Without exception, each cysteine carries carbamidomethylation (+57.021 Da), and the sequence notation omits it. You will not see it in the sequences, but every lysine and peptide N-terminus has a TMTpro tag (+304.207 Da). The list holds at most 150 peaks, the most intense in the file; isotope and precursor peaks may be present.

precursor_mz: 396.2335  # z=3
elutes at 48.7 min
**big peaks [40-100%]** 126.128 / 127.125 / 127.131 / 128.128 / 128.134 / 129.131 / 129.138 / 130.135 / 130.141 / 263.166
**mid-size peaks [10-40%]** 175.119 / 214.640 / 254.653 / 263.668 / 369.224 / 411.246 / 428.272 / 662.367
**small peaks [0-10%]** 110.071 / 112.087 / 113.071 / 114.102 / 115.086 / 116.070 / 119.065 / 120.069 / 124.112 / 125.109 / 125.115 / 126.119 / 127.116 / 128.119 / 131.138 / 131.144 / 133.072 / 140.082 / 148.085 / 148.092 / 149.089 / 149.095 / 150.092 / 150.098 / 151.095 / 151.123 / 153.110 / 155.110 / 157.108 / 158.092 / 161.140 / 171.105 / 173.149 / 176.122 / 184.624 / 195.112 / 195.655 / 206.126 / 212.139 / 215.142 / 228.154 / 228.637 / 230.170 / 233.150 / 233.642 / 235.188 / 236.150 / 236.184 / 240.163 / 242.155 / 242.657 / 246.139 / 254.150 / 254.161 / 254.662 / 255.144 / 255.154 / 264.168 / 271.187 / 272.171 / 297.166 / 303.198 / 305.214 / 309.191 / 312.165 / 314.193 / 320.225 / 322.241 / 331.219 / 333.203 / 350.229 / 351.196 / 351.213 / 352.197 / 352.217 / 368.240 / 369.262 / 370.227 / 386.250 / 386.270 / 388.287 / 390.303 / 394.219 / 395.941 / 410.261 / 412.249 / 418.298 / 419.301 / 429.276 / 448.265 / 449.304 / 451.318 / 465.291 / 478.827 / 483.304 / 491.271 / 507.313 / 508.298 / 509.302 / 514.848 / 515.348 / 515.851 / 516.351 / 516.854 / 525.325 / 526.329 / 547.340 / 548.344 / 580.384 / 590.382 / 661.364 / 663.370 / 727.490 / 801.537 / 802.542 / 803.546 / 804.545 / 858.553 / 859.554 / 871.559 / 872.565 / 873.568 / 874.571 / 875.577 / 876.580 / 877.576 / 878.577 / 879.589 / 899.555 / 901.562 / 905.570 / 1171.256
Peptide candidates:
* IEDPPRR [confident]
Precursor mass error: -0.3 ppm; Explained intensity: 81%; Backbone bonds with an ion: 6 of 6; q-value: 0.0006; Order not shown by the fragments: none
What each peak is:
y1: 175.12
y2: 331.22
y3: 428.27
y3++: 214.64
y4: 525.33
y4++: 263.17
b1: 418.30
b2: 547.34
b3: 662.37
y1-H2O: 157.11
y1-NH3: 158.09
y2-NH3: 314.19
y3-H2O: 410.26
y3-NH3: 411.25
y3-NH3++: 206.13
y4-H2O: 507.31
y4-NH3: 508.30
y4-NH3++: 254.65
y5-NH3++: 312.17
a1: 390.30
PP internal: 195.11
PR internal: 254.16
PPR internal: 351.21
immonium R-NH3: 112.09
whole tag: 305.21
reporter: 126.12
reporter: 126.13
reporter: 127.13
reporter: 127.13
reporter: 128.13
reporter: 128.13
reporter: 129.13
reporter: 129.14
reporter: 130.14
reporter: 130.14
reporter: 131.14
reporter: 131.14
y1 13C: 176.12
y3++ 13C: 215.14
y4-NH3++ 13C: 255.15
y4++ 13C: 263.67
y4++ 13C2: 264.17
PPR internal 13C: 352.22
y3-NH3 13C: 412.25
b1 13C: 419.30
y3 13C: 429.28
y4-NH3 13C: 509.30
y4 13C: 526.33
b2 13C: 548.34
b3 13C: 663.37

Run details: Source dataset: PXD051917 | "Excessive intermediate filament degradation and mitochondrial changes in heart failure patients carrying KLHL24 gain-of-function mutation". The material is from Homo sapiens. enzyme=trypsin. Mass spectrometer Orbitrap Exploris 480, fragmentation HCD.